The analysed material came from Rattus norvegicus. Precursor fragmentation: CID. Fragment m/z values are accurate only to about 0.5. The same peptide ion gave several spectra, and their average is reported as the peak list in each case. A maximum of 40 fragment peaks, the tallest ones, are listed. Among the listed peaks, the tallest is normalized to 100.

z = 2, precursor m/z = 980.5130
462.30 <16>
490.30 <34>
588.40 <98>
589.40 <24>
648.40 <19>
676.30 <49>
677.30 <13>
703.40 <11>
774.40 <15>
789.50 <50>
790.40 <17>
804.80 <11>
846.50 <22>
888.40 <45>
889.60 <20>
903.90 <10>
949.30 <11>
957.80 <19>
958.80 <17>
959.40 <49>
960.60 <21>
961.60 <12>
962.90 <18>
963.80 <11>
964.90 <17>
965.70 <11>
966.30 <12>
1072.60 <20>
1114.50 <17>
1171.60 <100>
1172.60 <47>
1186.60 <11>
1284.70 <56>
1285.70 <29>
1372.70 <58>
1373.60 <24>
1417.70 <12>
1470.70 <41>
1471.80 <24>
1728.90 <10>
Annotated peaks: 588.40 -> y5; 703.40 -> y6 +D; 774.40 -> y7 +A; 888.40 -> y8 +N; 1114.50 -> y10 +LL; 1171.60 -> y11 +G; 1284.70 -> y12 +L; 1470.70 -> y13 +W; 804.80 -> y14 2+ +H; 490.30 -> b5; 676.30 -> b6 +W; 789.50 -> b7 +L; 846.50 -> b8 +G; 959.40 -> b9 +L; 1072.60 -> b10 +L; 1186.60 -> b11 +N; 1372.70 -> b13 +AD; 1728.90 -> b16 +GWI; 462.30 -> a5; 648.40 -> a6; 589.40 -> y5 13C; 677.30 -> b6 13C; 790.40 -> b7 13C; 889.60 -> y8 13C; 960.60 -> b9 13C; 1172.60 -> y11 13C; 1285.70 -> y12 13C; 1373.60 -> b13 13C; 1471.80 -> y13 13C
Match: E(pyro)ALGHWLGLLNADGWIGR
Match confidence: secure, 99%
PTMs: cyclisation to pyroglutamate on E1; Calculated mass: 1959.0115 Da; Intensity explained: 86%; Cleavages seen: 11 of 17; Stretches of unproven order: E1-G4, G14-I16, G17-R18